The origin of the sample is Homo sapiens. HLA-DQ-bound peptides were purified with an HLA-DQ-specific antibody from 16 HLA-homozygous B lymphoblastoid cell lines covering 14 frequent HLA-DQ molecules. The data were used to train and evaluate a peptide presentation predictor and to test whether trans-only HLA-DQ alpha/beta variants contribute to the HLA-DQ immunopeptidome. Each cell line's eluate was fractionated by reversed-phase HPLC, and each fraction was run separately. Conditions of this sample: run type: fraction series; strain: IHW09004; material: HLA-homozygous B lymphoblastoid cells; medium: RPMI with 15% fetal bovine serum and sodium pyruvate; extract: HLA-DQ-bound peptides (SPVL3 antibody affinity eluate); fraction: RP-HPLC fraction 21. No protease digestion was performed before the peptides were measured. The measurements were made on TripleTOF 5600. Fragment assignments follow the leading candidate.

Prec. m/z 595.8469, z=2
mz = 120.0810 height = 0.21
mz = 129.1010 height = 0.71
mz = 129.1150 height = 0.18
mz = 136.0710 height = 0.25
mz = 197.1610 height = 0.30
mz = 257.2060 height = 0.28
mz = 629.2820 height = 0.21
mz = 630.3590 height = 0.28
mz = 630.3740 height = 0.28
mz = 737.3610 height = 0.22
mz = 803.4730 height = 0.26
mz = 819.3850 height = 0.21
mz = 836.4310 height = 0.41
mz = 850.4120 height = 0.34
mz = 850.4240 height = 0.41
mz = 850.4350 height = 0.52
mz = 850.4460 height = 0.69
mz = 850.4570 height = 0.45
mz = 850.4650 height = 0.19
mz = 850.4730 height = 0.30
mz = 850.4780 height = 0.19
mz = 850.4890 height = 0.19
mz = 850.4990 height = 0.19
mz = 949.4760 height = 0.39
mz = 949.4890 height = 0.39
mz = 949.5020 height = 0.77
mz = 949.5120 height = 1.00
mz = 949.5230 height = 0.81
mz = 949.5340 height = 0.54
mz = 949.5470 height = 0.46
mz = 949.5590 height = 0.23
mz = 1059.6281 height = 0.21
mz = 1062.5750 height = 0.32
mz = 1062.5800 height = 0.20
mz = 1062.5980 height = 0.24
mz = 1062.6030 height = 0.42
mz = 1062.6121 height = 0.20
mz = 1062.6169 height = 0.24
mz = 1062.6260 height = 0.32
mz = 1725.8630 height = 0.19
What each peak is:
| m/z | ion |
|---|---|
| 630.36 | y5 |
| 850.45 | y7 |
| 949.51 | y8 |
| 1062.60 | y9 |
| 129.12 | Imm-R |
Call: KLVGYLDRNL
Confidence in the match: probable
Alternatives: nothing close
Modifications: none; Calculated mass: 1189.6819 Da; Precursor error: -2.2 ppm; Share of listed intensity explained: 17%; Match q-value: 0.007; Source protein: Prosaposin (PSAP, P07602); Protein positions: 414-423; Residues whose order the peaks leave open: G4-Y5, L6-L10